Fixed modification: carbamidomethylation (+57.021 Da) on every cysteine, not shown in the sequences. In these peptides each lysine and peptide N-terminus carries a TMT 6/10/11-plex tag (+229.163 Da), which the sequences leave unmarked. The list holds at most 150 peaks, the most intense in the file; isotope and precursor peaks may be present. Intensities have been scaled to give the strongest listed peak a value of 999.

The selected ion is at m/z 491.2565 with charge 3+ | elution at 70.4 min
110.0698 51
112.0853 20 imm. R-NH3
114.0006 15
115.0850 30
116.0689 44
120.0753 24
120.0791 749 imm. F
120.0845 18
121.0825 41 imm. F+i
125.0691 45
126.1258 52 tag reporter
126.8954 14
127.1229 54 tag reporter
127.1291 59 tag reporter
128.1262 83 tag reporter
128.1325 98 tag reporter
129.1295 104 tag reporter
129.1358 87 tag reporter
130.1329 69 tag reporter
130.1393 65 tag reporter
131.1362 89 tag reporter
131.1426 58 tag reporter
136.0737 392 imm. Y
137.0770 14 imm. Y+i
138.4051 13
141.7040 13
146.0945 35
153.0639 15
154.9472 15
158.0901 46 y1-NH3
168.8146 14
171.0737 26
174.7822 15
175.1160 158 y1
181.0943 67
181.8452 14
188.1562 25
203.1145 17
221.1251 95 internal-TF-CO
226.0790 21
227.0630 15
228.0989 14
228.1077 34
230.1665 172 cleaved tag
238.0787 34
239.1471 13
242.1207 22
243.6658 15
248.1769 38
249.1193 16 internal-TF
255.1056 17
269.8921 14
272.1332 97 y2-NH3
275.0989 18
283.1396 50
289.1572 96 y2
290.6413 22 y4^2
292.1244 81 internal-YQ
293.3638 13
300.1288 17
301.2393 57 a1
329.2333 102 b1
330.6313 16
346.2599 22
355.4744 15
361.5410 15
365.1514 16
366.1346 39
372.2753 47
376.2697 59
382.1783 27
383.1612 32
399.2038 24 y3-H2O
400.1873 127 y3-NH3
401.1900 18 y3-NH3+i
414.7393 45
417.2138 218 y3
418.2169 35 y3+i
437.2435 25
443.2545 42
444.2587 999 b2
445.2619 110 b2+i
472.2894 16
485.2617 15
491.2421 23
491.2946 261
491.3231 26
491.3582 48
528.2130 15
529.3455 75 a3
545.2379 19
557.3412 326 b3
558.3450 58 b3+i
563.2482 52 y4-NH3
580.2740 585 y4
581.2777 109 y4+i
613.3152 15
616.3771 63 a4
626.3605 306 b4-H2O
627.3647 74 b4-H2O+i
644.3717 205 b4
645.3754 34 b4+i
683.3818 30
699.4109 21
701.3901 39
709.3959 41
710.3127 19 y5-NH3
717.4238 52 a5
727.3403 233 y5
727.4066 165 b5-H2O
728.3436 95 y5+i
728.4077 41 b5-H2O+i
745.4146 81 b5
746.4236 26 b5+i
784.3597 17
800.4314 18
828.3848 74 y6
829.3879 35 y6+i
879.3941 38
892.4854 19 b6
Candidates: {"VDLSTFYQNR": 0.99}
Mods: only the fixed ones
Theoretical neutral mass: 1470.7670 Da
Matched intensity: 79%
Neutral mass: 1470.748 Da
Cleavage: one end was not made by the enzyme

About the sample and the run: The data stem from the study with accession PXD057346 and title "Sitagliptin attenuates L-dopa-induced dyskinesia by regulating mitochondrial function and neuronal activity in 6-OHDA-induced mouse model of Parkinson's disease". This one is from Mus musculus. Proteolytic enzyme: trypsin. Fragmentation was carried out by HCD, with Orbitrap Exploris 240 as the instrument.